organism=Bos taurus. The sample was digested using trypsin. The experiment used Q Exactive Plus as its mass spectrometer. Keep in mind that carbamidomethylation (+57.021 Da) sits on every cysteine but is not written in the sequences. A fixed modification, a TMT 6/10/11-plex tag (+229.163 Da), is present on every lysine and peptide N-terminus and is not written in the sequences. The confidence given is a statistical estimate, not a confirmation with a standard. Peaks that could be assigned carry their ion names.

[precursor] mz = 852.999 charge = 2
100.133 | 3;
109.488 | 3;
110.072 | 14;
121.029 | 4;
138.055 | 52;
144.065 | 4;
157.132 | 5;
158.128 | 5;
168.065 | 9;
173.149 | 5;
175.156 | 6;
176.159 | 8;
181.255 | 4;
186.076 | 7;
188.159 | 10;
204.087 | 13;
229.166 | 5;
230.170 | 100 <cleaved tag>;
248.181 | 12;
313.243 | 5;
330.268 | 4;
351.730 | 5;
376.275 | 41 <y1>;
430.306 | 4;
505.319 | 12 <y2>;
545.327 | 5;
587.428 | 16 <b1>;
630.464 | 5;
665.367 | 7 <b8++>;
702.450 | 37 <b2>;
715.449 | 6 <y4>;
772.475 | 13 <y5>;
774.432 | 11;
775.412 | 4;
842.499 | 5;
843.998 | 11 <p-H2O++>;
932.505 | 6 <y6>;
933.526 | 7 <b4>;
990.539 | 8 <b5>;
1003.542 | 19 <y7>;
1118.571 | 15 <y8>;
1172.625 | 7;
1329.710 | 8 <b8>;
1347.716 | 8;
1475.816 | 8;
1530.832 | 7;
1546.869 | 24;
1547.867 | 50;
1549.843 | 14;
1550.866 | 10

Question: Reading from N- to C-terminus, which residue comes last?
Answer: K = lysine.

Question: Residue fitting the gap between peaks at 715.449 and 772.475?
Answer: Gap 57.026: glycine (G), residue mass 57.021.

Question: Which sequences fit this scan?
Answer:
- KDACGPLEK - 0.99

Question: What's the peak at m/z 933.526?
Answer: m/z 933.526, ion b4, the first 4 residues (KDAC), charge 1+.

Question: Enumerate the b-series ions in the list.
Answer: b1, b2, b4, b5 and b8.

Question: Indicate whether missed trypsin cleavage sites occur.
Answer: The peptide has 1, after K1.

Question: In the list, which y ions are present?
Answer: y1, y2, y4, y5, y6, y7 and y8.